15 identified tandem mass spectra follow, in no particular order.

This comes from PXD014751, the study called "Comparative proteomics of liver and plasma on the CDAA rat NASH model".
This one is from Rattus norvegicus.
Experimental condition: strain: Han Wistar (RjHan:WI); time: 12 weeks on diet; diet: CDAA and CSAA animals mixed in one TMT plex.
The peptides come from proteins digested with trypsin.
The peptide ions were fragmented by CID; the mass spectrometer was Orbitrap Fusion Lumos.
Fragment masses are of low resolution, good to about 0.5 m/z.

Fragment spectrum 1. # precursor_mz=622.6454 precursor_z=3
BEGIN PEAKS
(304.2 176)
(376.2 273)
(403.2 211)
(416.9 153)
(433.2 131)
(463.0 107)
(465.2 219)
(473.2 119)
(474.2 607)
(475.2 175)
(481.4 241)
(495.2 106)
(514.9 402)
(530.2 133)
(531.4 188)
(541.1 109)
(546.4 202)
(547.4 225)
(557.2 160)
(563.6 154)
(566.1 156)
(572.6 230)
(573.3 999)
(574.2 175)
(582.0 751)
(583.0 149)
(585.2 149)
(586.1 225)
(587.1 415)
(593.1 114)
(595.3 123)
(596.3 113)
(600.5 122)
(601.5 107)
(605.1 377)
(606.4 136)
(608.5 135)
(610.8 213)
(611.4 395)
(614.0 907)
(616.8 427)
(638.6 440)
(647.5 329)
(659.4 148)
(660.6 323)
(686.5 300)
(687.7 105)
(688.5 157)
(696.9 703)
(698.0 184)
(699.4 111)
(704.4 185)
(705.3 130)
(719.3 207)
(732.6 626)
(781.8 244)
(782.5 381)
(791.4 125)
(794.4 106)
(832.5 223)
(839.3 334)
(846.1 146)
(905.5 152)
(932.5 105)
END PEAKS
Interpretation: (tmt)-SWTDLENSMVAVER - 0.99
Ions assigned: {"304.2": "y2", "403.2": "y3", "474.2": "y4", "573.3": "y5", "582.0": "b8 2+", "616.8": "parent-H2O 3+", "647.5": "b9 2+", "696.9": "b10 2+", "704.4": "y6", "719.3": "b4", "732.6": "b11 2+", "781.8": "b12 2+", "791.4": "y7", "832.5": "b5", "905.5": "y8"}

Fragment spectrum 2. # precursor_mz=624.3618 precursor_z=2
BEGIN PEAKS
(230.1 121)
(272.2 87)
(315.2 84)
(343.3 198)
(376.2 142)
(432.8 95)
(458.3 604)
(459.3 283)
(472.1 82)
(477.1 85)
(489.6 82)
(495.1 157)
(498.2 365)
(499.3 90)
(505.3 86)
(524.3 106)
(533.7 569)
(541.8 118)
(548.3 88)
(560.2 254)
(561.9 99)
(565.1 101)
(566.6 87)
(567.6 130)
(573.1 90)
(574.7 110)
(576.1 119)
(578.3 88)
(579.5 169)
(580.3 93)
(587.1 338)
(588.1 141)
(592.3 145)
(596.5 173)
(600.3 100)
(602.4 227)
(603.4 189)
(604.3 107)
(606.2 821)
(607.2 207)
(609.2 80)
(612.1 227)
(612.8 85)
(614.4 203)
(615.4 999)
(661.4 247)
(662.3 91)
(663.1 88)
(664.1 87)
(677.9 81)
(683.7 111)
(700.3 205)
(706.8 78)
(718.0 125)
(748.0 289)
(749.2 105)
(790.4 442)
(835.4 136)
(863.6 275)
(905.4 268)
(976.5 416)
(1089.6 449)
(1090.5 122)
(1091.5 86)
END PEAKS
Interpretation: (tmt)-IDELYLPR - 0.99
Ions assigned: {"272.2": "y2", "315.2": "a1", "343.3": "b1", "458.3": "b2", "548.3": "y4", "587.1": "b3", "588.1": "b3 13C", "615.4": "parent-H2O 2+", "661.4": "y5", "662.3": "y5 13C", "700.3": "b4", "790.4": "y6", "863.6": "b5", "905.4": "y7", "976.5": "b6"}

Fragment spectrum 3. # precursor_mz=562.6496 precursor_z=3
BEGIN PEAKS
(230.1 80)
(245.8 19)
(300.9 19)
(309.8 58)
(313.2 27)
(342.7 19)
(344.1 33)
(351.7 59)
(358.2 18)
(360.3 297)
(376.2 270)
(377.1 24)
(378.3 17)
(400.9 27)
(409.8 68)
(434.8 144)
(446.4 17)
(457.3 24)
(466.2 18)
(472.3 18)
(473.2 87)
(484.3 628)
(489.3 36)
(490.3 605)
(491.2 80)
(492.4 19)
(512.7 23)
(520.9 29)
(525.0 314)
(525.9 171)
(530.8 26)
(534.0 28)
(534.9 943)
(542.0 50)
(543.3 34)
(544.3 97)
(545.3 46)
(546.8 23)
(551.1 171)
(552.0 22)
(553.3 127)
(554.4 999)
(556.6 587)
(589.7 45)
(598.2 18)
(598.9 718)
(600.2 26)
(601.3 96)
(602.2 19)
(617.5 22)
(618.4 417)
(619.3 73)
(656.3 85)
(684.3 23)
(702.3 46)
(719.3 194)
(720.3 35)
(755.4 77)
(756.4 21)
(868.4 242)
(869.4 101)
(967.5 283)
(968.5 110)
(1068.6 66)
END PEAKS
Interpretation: (ac)-SSDRPVALVTGANK(tmt) - 0.99
Ions assigned: {"309.8": "y4 2+", "360.3": "y5 2+", "376.2": "y1", "377.1": "y1 13C", "409.8": "y6 2+", "434.8": "b8 2+", "457.3": "y7-H2O 2+", "473.2": "y2-NH3", "484.3": "b9 2+", "490.3": "y2", "491.2": "y2 13C", "534.9": "b10 2+", "544.3": "y3-NH3", "545.3": "y3-NH3 13C", "551.1": "y9 2+", "554.4": "b11-H2O 2+", "556.6": "parent-H2O 3+", "589.7": "b12-H2O 2+", "598.9": "b12 2+", "601.3": "y4-NH3", "602.2": "y4-NH3 13C", "618.4": "y4", "619.3": "y4 13C", "656.3": "a6 or b13 2+", "684.3": "b6", "719.3": "y5", "720.3": "y5 13C", "755.4": "b7", "756.4": "b7 13C", "868.4": "b8", "869.4": "b8 13C", "967.5": "b9", "968.5": "b9 13C", "1068.6": "b10"}

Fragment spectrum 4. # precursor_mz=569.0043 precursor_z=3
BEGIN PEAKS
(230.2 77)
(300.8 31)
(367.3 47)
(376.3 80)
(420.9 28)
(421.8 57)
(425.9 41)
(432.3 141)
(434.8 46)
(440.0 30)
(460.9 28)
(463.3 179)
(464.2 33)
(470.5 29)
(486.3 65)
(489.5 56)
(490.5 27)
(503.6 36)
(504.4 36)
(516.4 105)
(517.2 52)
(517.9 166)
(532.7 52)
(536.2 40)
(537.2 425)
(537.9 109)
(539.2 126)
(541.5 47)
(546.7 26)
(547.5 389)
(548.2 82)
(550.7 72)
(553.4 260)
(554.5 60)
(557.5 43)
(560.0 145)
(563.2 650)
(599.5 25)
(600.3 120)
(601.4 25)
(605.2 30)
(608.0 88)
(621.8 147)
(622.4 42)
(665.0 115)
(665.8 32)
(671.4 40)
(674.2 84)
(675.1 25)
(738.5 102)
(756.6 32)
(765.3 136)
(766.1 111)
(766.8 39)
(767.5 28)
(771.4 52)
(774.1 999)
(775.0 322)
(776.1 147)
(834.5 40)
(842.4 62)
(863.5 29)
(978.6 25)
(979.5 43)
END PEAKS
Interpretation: (tmt)-FK(tmt)EGNAHSK(tmt) - 0.99
Ions assigned: {"376.3": "y1", "421.8": "y6 2+", "432.3": "b3 2+", "460.9": "b4 2+", "463.3": "y2", "464.2": "y2 13C", "486.3": "y7 2+", "517.9": "b5 2+", "553.4": "b6 2+", "563.2": "parent-H2O 3+", "600.3": "y3", "601.4": "y3 13C", "621.8": "b7 2+", "665.0": "y8 2+", "671.4": "y4", "842.4": "y6", "863.5": "b3"}

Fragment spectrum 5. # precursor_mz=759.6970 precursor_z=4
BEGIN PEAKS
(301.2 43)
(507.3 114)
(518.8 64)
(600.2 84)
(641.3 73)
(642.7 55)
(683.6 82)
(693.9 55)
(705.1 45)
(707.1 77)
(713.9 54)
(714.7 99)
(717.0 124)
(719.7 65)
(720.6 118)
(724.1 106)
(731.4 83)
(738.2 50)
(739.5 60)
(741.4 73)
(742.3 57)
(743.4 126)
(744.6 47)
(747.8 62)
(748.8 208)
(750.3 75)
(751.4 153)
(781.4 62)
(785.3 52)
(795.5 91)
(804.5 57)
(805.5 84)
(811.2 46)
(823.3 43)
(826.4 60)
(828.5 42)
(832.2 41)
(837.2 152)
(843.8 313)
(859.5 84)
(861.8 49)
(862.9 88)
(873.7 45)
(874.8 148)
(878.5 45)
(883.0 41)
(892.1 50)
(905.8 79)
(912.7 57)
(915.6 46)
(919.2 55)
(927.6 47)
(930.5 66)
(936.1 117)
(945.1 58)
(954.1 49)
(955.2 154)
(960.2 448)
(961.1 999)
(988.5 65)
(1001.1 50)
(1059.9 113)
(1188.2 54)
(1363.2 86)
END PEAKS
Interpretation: (tmt)-AILNYIATK(tmt)YNLYGK(tmt)DMK(tmt) - 0.99
Ions assigned: {"301.2": "b1", "507.3": "y2", "518.8": "y5 2+", "600.2": "y6 2+", "641.3": "b4", "683.6": "y11 3+", "713.9": "y8 2+", "724.1": "b9 2+", "795.5": "y9 2+", "804.5": "b5", "805.5": "b10 2+", "837.2": "y15 3+", "843.8": "b16 3+", "862.9": "b11 2+", "919.2": "b12 2+", "988.5": "b7", "1059.9": "y12 2+"}

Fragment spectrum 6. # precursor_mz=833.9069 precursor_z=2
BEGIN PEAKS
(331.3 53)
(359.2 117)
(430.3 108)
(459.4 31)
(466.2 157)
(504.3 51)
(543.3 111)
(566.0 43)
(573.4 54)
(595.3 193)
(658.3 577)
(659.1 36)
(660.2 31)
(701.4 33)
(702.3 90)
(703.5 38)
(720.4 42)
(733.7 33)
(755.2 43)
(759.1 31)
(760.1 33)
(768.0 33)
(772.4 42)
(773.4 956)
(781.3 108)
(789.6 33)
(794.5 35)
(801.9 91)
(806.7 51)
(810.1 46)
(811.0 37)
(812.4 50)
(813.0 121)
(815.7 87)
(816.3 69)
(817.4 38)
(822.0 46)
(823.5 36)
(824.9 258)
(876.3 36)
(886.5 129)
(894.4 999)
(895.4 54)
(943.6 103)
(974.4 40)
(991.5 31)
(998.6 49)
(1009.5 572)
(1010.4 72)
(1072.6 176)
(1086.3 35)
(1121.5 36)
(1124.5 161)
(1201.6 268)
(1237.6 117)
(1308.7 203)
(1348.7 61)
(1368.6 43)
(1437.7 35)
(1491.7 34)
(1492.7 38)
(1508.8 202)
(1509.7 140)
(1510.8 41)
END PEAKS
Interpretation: (tmt)-EALDDLGEEFSGR - 0.99
Ions assigned: {"331.3": "a1", "359.2": "b1", "430.3": "b2", "466.2": "y4", "543.3": "b3", "595.3": "y5", "658.3": "b4", "659.1": "b4 13C", "773.4": "b5", "781.3": "y7", "824.9": "parent-H2O 2+", "886.5": "b6", "894.4": "y8", "895.4": "y8 13C", "943.6": "b7", "991.5": "y9-H2O", "1009.5": "y9", "1010.4": "y9 13C", "1072.6": "b8", "1124.5": "y10", "1201.6": "b9", "1237.6": "y11", "1308.7": "y12", "1348.7": "b10", "1492.7": "b12"}

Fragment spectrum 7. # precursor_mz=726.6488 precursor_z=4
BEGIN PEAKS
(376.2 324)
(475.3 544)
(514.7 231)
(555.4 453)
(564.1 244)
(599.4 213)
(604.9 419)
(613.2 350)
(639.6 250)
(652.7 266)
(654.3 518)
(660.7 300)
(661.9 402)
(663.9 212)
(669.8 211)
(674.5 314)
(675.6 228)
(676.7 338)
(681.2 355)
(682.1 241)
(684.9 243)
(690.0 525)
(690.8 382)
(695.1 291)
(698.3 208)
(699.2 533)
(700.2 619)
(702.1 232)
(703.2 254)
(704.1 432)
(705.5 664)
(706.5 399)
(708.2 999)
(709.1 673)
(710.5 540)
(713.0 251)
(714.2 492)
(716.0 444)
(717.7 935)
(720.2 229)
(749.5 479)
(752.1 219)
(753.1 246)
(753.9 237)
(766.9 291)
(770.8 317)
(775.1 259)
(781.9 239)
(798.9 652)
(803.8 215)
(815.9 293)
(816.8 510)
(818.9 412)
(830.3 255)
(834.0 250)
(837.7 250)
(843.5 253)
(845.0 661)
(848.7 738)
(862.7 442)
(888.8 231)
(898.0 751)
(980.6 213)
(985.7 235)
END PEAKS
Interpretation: (tmt)-GLLC(cam)GLGAGVAEAVVVVC(cam)PM(ox)ETVK(tmt) - 0.90
Ions assigned: {"376.2": "y1", "475.3": "y2", "700.2": "b13 2+", "705.5": "y4", "706.5": "y4 13C", "749.5": "b14 2+", "798.9": "b15 2+", "843.5": "b6", "848.7": "b16 2+", "898.0": "b17 2+"}

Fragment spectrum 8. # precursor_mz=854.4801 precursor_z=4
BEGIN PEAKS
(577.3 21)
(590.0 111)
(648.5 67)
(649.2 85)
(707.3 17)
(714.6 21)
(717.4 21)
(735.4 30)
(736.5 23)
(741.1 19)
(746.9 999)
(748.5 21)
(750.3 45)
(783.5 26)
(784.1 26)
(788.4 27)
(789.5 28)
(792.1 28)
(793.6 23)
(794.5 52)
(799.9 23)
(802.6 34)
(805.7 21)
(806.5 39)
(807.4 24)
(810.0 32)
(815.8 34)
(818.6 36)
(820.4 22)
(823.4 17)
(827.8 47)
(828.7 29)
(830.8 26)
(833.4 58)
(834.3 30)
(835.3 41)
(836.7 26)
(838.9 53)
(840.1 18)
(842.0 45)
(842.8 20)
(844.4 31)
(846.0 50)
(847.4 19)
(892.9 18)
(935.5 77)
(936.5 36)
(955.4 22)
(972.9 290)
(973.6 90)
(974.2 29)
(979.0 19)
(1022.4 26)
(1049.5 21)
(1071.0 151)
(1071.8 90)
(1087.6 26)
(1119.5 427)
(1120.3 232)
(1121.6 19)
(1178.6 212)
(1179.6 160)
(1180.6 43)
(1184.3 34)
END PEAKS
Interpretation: (tmt)-SLFASAENEPPVPLVGNWRPPQPIK(tmt)GR - 0.99
Ions assigned: {"577.3": "b3", "590.0": "b9 2+", "648.5": "b4", "649.2": "y15 3+", "735.4": "b5", "746.9": "y18 3+", "806.5": "b6", "807.4": "b6 13C", "935.5": "b7", "936.5": "b7 13C", "972.9": "y15 2+", "1049.5": "b8", "1071.0": "y17 2+", "1119.5": "y18 2+", "1178.6": "b9", "1179.6": "b9 13C"}

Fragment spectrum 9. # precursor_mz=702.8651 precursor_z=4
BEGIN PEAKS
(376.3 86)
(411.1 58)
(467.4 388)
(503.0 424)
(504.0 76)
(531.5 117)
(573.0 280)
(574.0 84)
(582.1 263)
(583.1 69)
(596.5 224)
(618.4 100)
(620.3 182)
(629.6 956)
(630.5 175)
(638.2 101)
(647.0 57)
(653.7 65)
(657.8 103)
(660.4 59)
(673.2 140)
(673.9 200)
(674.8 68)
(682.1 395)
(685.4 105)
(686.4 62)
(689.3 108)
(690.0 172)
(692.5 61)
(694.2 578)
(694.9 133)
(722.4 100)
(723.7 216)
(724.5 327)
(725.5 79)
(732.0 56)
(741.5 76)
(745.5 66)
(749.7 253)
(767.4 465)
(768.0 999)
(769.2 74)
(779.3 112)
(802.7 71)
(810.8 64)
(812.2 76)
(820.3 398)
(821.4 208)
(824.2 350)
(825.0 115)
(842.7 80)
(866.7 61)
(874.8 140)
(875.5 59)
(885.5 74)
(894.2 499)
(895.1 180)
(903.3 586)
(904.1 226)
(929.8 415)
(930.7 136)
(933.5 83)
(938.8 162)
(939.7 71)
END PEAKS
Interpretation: (tmt)-GMSISDLAGTLSTDDLNALIAHAHR - 0.90
Ions assigned: {"618.4": "b4", "682.1": "b12 2+", "767.4": "y14 2+", "820.3": "b6", "821.4": "b6 13C", "824.2": "y15 2+", "874.8": "y16 2+", "903.3": "y17 2+", "933.5": "b7", "938.8": "y18 2+"}

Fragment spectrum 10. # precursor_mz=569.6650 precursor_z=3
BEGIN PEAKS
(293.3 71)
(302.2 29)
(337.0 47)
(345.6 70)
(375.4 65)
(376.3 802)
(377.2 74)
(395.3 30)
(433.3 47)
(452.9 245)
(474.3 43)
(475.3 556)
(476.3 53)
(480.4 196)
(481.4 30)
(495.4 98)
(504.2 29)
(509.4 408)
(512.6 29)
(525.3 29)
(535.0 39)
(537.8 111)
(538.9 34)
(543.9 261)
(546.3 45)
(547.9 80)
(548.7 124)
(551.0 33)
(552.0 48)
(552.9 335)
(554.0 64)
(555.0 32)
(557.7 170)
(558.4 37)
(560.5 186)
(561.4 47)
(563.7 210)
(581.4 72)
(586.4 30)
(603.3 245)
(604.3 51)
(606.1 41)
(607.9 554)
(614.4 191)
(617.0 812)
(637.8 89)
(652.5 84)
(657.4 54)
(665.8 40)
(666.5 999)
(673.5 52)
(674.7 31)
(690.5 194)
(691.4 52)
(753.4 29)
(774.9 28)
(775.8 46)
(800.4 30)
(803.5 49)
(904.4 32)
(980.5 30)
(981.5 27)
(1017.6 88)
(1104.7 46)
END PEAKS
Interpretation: (tmt)-HLPPDDLSQVK(tmt) - 0.99
Ions assigned: {"302.2": "y3 2+", "376.3": "y1", "377.2": "y1 13C", "395.3": "b5 2+", "452.9": "b6 2+", "475.3": "y2", "476.3": "y2 13C", "480.4": "b2", "481.4": "b2 13C", "509.4": "b7 2+", "543.9": "b8-H2O 2+", "552.9": "b8 2+", "563.7": "parent-H2O 3+", "603.3": "y3", "604.3": "y3 13C", "607.9": "b9-H2O 2+", "614.4": "y9 2+", "617.0": "b9 2+", "666.5": "b10 2+", "690.5": "y4", "691.4": "y4 13C", "803.5": "y5", "1017.6": "b7", "1104.7": "b8"}

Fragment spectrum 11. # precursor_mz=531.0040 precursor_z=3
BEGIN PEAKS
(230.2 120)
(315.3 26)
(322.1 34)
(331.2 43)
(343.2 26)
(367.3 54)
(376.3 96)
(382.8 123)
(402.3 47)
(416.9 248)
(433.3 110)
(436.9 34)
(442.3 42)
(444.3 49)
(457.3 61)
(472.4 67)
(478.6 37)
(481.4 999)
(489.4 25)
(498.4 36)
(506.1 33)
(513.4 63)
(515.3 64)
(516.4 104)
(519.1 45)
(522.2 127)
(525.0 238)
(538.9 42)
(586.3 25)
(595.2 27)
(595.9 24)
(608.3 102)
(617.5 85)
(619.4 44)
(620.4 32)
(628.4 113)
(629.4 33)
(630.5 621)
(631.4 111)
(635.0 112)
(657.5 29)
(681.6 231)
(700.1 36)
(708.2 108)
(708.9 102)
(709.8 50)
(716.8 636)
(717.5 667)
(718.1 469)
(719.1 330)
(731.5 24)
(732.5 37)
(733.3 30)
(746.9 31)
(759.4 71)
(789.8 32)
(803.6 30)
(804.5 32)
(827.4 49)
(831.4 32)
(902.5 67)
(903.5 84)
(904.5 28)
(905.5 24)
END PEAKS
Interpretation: (tmt)-TALDEVK(tmt)K(tmt) - 0.99
Ions assigned: {"331.2": "b1", "376.3": "y1", "402.3": "b2", "416.9": "y3 2+", "481.4": "y4 2+", "515.3": "b3", "525.0": "parent-H2O 3+", "538.9": "y5 2+", "608.3": "b7 2+", "630.5": "b4", "631.4": "b4 13C", "759.4": "b5"}

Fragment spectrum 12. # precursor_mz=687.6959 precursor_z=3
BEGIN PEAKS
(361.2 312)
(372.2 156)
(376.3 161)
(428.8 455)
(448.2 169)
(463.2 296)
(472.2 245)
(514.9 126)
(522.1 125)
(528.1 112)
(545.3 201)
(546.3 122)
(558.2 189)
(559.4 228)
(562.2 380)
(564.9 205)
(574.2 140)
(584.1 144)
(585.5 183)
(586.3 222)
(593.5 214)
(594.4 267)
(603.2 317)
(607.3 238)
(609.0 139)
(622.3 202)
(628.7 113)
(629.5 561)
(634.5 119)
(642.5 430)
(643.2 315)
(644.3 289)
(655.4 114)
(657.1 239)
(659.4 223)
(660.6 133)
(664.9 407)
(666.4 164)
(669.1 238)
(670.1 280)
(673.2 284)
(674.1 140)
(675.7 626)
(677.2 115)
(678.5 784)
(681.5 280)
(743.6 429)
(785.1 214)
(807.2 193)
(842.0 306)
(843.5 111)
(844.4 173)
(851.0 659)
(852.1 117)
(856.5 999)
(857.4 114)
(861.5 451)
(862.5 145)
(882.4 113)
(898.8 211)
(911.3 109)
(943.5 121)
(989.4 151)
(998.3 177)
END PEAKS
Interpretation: (tmt)-ESLALISEQGLENSWR - 0.99
Ions assigned: {"361.2": "y2", "448.2": "y3", "559.4": "b3", "562.2": "y4", "603.2": "y10 2+", "629.5": "b10 2+", "842.0": "b14-H2O 2+", "844.4": "y7-NH3", "851.0": "b14 2+", "856.5": "b6", "857.4": "b6 13C", "861.5": "y7", "862.5": "y7 13C", "943.5": "b7"}

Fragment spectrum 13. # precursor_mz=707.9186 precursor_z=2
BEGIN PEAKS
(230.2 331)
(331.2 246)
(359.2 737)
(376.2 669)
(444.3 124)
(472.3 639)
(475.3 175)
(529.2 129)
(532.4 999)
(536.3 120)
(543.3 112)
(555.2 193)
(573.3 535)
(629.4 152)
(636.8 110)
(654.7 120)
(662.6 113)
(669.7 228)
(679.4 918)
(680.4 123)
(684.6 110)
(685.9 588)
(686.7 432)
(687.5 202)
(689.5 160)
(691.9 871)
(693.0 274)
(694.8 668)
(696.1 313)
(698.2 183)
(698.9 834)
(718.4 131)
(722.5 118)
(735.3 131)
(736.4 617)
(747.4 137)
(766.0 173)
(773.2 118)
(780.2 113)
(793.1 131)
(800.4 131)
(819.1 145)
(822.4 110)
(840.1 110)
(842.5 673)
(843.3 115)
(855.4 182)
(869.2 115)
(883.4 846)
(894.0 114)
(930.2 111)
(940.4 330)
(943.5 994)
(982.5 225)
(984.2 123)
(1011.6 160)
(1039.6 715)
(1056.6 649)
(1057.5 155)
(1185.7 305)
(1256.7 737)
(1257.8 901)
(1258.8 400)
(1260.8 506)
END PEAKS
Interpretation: (tmt)-ELTYFGVK(tmt) - 0.99
Ions assigned: {"331.2": "a1", "359.2": "b1", "376.2": "y1", "444.3": "a2", "472.3": "b2", "475.3": "y2", "532.4": "y3", "573.3": "b3", "679.4": "y4", "680.4": "y4 13C", "698.9": "parent-H2O 2+", "718.4": "b4-H2O", "736.4": "b4", "842.5": "y5", "883.4": "b5", "940.4": "b6", "943.5": "y6", "1011.6": "a7", "1039.6": "b7", "1056.6": "y7", "1057.5": "y7 13C"}

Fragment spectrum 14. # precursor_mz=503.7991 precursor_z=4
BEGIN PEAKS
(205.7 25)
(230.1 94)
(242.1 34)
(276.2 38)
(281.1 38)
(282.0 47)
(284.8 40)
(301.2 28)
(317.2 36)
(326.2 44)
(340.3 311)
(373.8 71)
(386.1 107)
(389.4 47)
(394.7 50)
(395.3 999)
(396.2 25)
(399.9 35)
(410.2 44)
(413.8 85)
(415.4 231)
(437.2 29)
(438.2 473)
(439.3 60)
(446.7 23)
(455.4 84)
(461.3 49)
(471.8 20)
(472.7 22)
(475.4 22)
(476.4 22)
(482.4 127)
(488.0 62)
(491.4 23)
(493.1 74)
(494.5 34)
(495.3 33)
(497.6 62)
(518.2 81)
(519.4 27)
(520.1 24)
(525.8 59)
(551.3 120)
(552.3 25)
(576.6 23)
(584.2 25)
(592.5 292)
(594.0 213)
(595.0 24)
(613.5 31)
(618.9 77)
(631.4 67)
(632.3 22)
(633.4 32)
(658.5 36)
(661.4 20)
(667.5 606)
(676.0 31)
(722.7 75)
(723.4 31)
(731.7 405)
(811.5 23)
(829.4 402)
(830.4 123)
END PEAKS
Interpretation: (tmt)-AHIQFK(tmt)PTLSQQR - 0.99
Ions assigned: {"301.2": "b1", "340.3": "b4 2+", "395.3": "b6 3+", "410.2": "a2", "413.8": "b5 2+", "415.4": "y7 2+", "438.2": "b2", "439.3": "b2 13C", "518.2": "y4", "519.4": "y4 13C", "551.3": "b3", "552.3": "b3 13C", "592.5": "b6 2+", "594.0": "y8 2+", "631.4": "y5", "632.3": "y5 13C", "667.5": "y9 2+", "731.7": "y10 2+", "829.4": "y7", "830.4": "y7 13C"}

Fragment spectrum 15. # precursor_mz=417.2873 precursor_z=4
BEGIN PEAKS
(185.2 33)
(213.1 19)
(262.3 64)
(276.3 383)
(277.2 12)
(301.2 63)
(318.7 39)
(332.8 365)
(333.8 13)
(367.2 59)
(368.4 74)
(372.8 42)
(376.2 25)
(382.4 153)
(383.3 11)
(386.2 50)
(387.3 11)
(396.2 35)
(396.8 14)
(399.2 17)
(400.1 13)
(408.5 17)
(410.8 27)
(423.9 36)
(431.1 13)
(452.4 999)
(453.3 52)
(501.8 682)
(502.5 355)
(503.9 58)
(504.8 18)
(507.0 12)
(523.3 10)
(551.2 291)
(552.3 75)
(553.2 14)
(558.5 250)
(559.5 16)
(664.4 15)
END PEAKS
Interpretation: (tmt)-ALHLVGLK(tmt)K(tmt) - 0.99
Ions assigned: {"276.3": "b3 2+", "301.2": "b1", "332.8": "b4 2+", "376.2": "y1", "382.4": "b5 2+", "386.2": "a2", "396.2": "b2-H2O", "410.8": "b6 2+", "423.9": "y3 2+", "452.4": "y4 2+", "501.8": "y5 2+", "551.2": "b3", "552.3": "b3 13C", "558.5": "y6 2+"}